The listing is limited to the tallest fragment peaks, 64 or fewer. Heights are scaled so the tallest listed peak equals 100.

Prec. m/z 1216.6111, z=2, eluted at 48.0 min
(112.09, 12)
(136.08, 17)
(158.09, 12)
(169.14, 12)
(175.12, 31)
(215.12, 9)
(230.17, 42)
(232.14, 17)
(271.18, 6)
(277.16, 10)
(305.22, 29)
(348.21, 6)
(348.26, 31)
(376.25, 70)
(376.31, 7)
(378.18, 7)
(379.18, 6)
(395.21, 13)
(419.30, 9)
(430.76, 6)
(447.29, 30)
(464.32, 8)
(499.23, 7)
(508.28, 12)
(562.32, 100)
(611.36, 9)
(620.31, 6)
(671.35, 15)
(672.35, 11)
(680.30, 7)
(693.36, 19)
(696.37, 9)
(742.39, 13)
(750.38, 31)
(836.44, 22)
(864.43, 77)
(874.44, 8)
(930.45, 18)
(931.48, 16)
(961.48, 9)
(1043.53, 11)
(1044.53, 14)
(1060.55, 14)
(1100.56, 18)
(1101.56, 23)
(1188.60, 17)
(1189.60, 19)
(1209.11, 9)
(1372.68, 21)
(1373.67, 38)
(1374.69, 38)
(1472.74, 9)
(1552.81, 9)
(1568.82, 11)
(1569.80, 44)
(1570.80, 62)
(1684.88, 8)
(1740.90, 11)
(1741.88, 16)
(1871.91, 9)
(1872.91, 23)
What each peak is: imm R-NH3 at 112.09; imm Y at 136.08; y1-NH3 at 158.09; y1 at 175.12; y2-NH3 at 215.12; y2 at 232.14; internal-YL at 277.16; cleaved tag at 305.22; a1 at 348.26; b1 at 376.25; y3-NH3 at 378.18; y3 at 395.21; a2 at 419.30; b2 at 447.29; y4 at 508.28; b3 at 562.32; y5 at 671.35; b4 at 693.36; y6 at 742.39; b5 at 750.38; b6 at 864.43; y8 at 930.45; b7 at 961.48; y9 at 1043.53; b8 at 1060.55; y10 at 1100.56; y10 13C at 1101.56; y13 at 1372.68
Match: (+304.21)-AADMGNPVGQSGLGMAYLYGR
Estimated confidence: secure
Monoisotopic mass: 2431.1949 Da; Explained intensity: 56%; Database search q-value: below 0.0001; Taxon: Mus musculus; Neutral mass: 2431.208 Da

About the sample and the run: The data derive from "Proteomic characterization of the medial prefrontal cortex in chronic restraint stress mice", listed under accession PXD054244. Biological source: Mus musculus. Recorded for this sample: material: medial prefrontal cortex. Proteolytic enzyme: trypsin. Instrument = Orbitrap Fusion Lumos.